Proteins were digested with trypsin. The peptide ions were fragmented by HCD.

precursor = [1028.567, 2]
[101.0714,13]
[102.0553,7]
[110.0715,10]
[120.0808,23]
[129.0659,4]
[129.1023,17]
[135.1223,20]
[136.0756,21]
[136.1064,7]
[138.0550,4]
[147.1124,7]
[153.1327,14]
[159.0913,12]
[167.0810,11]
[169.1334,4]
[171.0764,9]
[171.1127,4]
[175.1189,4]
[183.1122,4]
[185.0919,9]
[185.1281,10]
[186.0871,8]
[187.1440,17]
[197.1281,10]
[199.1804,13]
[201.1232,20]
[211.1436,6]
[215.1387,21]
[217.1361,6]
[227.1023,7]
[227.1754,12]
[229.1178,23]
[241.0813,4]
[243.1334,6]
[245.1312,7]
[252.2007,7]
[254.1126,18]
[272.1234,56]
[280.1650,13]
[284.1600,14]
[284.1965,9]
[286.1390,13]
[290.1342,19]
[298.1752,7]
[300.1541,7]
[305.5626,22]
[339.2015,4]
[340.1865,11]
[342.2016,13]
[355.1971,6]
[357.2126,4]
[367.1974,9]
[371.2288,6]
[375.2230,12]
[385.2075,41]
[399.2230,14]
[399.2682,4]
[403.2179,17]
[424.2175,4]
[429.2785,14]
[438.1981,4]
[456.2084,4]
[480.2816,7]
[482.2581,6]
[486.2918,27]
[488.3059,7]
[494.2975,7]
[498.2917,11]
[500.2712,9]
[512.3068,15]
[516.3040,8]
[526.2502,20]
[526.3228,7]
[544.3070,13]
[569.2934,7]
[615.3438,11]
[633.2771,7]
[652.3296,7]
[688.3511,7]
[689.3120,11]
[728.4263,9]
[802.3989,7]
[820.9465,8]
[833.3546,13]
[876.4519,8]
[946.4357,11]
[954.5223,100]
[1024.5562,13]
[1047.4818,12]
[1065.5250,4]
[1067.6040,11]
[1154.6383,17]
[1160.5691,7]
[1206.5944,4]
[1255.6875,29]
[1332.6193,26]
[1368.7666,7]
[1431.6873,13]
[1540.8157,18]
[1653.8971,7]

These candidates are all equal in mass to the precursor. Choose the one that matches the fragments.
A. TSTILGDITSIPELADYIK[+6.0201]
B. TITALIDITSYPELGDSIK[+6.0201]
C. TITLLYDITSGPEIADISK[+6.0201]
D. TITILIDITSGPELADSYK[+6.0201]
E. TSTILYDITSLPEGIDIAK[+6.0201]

Pick A, TSTILGDITSIPELADYIK[+6.0201]. Count the b and y ions that match: 16 for A, 3 for B, 3 for C, 4 for D and 6 for E.

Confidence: 0.90
Ion assignments:
- immonium E, 102.0553
- y1-18, 135.1223
- immonium Y, 136.0756
- y1-17, 136.1064
- y1, 153.1327
- b2-18, 171.0764
- b3-18, 272.1234
- internal-SIP-18, 280.1650
- internal-ILG, 284.1965
- internal-LGD, 286.1390
- b3, 290.1342
- internal-SIP, 298.1752
- internal-LAD, 300.1541
- internal-IPE, 340.1865
- a4, 375.2230
- b4-18, 385.2075
- internal-ILGD, 399.2230
- b4, 403.2179
- y3, 429.2785
- a5, 488.3059
- b5-18, 498.2917
- b5, 516.3040
- internal-PELAD, 526.2502
- y4, 544.3070
- y5, 615.3438
- b7, 688.3511
- internal-PELADY, 689.3120
- y6, 728.4263
- y8, 954.5223
- y9, 1067.6040
- y10, 1154.6383
- y11, 1255.6875
- y12, 1368.7666
- y14, 1540.8157
- y15, 1653.8971